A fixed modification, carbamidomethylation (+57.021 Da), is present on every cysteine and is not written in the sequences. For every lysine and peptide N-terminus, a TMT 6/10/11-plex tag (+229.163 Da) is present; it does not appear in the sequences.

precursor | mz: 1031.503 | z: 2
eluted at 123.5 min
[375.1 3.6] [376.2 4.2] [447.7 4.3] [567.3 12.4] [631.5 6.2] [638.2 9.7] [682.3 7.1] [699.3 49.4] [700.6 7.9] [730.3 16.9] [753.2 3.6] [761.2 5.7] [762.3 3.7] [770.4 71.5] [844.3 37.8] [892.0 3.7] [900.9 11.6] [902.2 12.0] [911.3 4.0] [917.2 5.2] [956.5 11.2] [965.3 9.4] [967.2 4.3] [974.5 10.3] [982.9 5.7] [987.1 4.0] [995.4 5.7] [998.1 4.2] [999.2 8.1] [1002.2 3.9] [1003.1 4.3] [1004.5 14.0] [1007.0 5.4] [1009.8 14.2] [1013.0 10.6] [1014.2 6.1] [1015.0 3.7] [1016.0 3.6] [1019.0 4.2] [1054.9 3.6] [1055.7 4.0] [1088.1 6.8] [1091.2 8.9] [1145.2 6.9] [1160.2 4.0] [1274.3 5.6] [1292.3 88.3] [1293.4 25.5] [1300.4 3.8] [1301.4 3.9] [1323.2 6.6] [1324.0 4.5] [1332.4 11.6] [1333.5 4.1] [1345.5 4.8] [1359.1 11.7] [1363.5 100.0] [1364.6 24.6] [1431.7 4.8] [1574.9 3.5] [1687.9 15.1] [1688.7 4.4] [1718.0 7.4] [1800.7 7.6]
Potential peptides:
- DATNVGDEGGFAPNILEN - 99%
Calculated mass: 2060.9854 Da; Explained intensity: 62%; Backbone bonds with an ion: 9 of 17; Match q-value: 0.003; Specificity: one end was not made by the enzyme; Order not fixed by the main ion series: D1-N4, G6-D7, E8-G9, G10-F11, P13-N14, E17-N18
Peaks accounted for: 1363.5 -> b12 | 1292.3 -> b11 | 770.4 -> y7 | 699.3 -> y6 | 1293.4 -> b11 iso1 | 1364.6 -> b12 iso1 | 730.3 -> b5 | 1687.9 -> b15 | 902.2 -> b7 | 1332.4 -> y13 | 956.5 -> y9-H2O | 974.5 -> y9 | 1800.7 -> b16 | 682.3 -> y6-NH3 | 631.5 -> b4 | 1431.7 -> y14 | 1345.5 -> b12-H2O | 1688.7 -> b15 iso1 | 1333.5 -> y13 iso1 | 753.2 -> y7-NH3 | 375.1 -> y3 | 1574.9 -> b14

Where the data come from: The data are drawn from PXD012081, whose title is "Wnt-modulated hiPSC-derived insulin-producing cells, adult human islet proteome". In terms of species, the sample is from Homo sapiens. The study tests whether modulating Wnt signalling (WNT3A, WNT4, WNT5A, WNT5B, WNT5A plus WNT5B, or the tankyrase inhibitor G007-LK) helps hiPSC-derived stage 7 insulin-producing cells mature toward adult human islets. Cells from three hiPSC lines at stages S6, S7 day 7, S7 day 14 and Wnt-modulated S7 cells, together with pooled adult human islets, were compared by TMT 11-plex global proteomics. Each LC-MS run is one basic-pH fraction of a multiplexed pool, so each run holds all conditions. Cells and islets lysed, FASP digestion, TMT 11-plex labelling, offline basic pH reversed-phase fractionation into 12 fractions; nanoLC (Accucore C18, 2.5 h gradient) on Orbitrap Fusion with multi-notch SPS-MS3 quantification. Experimental condition: run type: fraction series; material: hiPSC-derived pancreatic endocrine cells and adult pancreatic islets (mixed in TMT pool); extract: basic pH reversed-phase peptide fraction. The proteins underwent trypsin digestion. Setup: Orbitrap Fusion, CID. Fragments were measured at unit resolution, so match them within 0.5 m/z.